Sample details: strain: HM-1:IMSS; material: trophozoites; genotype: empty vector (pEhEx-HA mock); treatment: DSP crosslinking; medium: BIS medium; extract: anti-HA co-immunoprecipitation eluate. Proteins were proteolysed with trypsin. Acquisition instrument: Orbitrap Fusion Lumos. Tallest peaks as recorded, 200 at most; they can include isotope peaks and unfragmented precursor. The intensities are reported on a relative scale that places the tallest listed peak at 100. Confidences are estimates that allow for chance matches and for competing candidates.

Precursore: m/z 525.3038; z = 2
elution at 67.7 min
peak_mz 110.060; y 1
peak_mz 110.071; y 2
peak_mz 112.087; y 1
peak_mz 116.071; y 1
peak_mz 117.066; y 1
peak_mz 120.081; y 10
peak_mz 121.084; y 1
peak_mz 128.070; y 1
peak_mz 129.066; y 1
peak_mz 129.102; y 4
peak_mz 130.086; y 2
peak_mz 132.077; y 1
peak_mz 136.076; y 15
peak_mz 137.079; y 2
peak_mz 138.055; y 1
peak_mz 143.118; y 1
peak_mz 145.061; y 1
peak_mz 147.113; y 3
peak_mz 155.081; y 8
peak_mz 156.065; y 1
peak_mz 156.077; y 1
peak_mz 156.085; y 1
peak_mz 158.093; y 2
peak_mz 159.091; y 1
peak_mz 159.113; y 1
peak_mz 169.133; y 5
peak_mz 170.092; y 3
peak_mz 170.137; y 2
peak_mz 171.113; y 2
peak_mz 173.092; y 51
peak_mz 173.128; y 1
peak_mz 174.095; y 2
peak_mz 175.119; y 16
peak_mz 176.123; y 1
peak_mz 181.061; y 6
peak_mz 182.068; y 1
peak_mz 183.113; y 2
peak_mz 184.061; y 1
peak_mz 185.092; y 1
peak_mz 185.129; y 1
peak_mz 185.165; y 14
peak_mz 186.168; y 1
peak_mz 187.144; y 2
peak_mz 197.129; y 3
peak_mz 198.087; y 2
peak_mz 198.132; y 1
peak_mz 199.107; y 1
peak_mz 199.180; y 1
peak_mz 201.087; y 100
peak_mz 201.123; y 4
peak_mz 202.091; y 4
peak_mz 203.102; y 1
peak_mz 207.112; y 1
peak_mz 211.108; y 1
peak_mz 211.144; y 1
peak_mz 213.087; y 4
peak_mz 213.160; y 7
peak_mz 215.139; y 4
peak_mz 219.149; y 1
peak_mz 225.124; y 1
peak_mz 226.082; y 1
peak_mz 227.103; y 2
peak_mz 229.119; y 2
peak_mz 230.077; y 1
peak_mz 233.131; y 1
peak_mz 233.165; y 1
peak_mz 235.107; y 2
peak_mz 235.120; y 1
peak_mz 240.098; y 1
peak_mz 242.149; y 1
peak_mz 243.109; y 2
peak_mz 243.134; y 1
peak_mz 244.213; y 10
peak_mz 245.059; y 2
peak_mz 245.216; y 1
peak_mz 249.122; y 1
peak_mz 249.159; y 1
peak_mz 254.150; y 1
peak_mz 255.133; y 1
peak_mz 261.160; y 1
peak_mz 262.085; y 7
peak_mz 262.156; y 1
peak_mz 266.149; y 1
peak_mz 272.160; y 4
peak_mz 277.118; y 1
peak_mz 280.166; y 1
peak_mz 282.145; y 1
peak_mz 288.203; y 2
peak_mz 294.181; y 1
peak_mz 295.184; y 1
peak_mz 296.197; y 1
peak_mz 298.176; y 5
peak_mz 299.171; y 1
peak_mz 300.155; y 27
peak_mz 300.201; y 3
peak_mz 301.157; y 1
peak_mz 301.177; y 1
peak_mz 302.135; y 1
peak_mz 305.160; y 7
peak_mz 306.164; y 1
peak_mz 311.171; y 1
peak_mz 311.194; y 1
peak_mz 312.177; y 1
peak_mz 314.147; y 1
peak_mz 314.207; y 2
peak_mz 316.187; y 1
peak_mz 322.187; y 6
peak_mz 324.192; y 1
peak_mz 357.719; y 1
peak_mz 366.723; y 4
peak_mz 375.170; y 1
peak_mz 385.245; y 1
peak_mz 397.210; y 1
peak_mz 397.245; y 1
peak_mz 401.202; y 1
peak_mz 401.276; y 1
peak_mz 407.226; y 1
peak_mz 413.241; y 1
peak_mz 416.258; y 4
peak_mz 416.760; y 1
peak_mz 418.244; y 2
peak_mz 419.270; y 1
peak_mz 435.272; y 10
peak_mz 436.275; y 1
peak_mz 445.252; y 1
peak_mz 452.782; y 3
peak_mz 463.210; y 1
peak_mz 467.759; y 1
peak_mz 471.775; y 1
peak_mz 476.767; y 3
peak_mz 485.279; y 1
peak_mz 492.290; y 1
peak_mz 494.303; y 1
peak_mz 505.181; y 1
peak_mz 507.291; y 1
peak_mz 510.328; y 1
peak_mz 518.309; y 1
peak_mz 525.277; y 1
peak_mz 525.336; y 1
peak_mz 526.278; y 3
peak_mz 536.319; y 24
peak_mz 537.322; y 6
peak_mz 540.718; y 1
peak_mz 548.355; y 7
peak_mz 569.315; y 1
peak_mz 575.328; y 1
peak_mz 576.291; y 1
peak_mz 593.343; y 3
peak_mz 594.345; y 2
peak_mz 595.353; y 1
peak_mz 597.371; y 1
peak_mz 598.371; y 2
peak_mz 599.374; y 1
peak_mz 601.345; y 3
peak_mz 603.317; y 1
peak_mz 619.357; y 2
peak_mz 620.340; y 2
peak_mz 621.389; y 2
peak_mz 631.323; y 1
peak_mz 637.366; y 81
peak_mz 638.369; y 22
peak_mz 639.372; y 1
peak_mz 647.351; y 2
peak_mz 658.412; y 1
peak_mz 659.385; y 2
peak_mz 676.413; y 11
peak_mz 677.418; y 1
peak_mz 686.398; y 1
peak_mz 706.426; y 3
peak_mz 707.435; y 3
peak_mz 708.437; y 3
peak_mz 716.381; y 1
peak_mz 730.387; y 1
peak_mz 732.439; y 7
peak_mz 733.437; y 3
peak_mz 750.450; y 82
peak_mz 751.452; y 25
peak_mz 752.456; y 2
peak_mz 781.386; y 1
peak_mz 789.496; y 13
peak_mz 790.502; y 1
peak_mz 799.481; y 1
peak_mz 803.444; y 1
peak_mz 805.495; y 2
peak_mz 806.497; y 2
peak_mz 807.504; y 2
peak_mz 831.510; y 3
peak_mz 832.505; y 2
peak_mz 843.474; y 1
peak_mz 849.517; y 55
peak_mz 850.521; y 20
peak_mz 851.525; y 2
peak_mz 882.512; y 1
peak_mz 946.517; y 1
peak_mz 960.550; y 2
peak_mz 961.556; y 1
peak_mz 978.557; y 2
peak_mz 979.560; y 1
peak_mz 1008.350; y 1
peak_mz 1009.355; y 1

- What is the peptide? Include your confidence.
  AEVLTTIFR
Est. probability: 99%

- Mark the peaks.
  112.087 [imm. R-NH3]; 120.081 [imm. F]; 121.084 [imm. F iso1]; 158.093 [y1-NH3]; 173.092 [a2]; 174.095 [a2 iso1]; 175.119 [y1]; 176.123 [y1 iso1]; 185.092 [TT-H2O internal]; 185.165 [VL-CO internal]; 186.168 [VL-CO internal iso1]; 187.144 [LT-CO internal]; 197.129 [LT-H2O internal]; 198.132 [LT-H2O internal iso1]; 201.087 [b2]; 201.123 [EV-CO internal]; 202.091 [b2 iso1]; 203.102 [TT internal]; 211.108 [EV-H2O internal]; 213.160 [VL internal]; 215.139 [LT internal]; 229.119 [EV internal]; 233.165 [IF-CO internal]; 261.160 [IF internal]; 272.160 [a3]; 282.145 [b3-H2O]; 296.197 [VLT-H2O internal]; 298.176 [LTT-H2O internal]; 300.155 [b3]; 301.157 [b3 iso1]; 305.160 [y2-NH3]; 306.164 [y2-NH3 iso1]; 314.207 [VLT internal]; 316.187 [LTT internal]; 322.187 [y2]; 366.723 [y6-H2O 2+]; 385.245 [a4]; 413.241 [b4]; 416.258 [y7-H2O 2+]; 416.760 [y7-H2O 2+ iso1]; 418.244 [y3-NH3]; 435.272 [y3]; 436.275 [y3 iso1]; 518.309 [y4-H2O]; 536.319 [y4]; 537.322 [y4 iso1]; 619.357 [y5-H2O]; 620.340 [y5-NH3]; 637.366 [y5]; 638.369 [y5 iso1]; 639.372 [y5 iso2]; 732.439 [y6-H2O]; 733.437 [y6-H2O iso1]; 750.450 [y6]; 751.452 [y6 iso1]; 752.456 [y6 iso2]; 831.510 [y7-H2O]; 849.517 [y7]; 850.521 [y7 iso1]; 851.525 [y7 iso2]; 960.550 [y8-H2O]; 961.556 [y8-H2O iso1]; 978.557 [y8]; 979.560 [y8 iso1]

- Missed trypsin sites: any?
  The peptide contains none.

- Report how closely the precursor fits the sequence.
  Taking 525.3031 as the calculated m/z, the error equals +1.3 ppm.

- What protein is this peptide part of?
  Ral GTPase-activating protein subunit alpha/beta N-terminal domain-containing protein (EHI_140360, C4M484), residues 30 to 38.